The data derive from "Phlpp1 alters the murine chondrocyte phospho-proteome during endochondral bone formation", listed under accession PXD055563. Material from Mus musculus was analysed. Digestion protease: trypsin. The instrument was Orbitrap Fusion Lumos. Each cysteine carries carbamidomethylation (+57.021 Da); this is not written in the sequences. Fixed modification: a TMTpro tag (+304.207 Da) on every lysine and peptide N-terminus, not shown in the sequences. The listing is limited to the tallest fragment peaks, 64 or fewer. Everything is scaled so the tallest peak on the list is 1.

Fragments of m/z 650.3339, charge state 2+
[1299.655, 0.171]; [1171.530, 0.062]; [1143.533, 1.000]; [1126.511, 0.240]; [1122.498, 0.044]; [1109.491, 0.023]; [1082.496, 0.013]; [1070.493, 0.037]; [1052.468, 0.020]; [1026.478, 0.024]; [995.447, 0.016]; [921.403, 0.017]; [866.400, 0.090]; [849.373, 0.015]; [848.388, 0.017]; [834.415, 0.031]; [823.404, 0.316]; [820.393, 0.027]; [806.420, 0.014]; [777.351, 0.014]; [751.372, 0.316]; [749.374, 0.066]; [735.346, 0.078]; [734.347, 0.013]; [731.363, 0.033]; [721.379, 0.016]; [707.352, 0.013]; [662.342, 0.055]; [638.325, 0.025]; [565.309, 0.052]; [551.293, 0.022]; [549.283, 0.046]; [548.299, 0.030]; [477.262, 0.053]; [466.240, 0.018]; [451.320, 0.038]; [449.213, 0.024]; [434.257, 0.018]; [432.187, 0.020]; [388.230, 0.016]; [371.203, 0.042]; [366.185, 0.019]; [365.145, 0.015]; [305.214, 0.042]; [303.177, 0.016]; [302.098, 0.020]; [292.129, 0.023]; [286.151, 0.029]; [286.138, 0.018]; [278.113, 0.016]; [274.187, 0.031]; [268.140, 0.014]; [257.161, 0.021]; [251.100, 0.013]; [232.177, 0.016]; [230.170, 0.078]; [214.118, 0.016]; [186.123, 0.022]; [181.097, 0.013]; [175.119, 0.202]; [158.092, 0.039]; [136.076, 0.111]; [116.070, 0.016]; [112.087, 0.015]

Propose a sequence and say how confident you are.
{"GDANSYNVR": "99%"}

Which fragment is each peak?
imm(R-NH3) 112.087, imm(Y) 136.076, y1-NH3 158.092, y1 175.119, y2-NH3 257.161, y2 274.187, cleaved tag 305.214, NSY internal 365.145, y3-NH3 371.203, y3 388.230, b2 477.262, b3 548.299, y4 551.293, y5 638.325, b4 662.342, a5 721.379, b5-H2O 731.363, y6-NH3 735.346, b5 749.374, y7 823.404, y8-NH3 921.403, b7 1026.478, precursor 1299.655

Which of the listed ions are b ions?
b2, b3, b4, b5 and b7.